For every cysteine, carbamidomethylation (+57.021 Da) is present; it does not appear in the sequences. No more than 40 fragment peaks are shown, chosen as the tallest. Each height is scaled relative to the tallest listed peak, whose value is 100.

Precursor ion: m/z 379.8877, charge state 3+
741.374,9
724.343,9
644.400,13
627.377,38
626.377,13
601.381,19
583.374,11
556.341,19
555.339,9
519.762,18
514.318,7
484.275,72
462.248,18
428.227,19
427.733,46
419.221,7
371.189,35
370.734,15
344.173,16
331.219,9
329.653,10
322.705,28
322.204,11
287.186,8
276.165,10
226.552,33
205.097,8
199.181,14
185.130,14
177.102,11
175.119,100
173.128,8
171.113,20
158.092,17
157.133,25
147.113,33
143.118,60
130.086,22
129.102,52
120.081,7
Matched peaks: 175.119 (y1); 484.275 (y8²⁺); 143.118 (a2); 427.733 (y7²⁺); 371.189 (y6²⁺); 171.113 (b2); 158.092 (y1-NH3); 724.343 (y6-NH3); 741.374 (y6); 331.219 (y2); 419.221 (y7-NH3²⁺)
Possible identities:
#1 AVIIGHSERR | 0.99
Chemical formula: C48H84N18O14
Calculated monoisotopic mass: 1136.6414 Da
Bond coverage: 5 of 9
Protein match: Triosephosphate isomerase (tpiA, H9UA75)
Observed mass: 1136.641 Da
Specificity: one end was not made by the enzyme

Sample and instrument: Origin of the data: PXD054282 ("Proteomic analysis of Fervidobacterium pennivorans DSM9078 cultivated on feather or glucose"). Sample origin: Fervidobacterium pennivorans DSM 9078. The protease here was trypsin. Acquisition instrument: Orbitrap Exploris 480.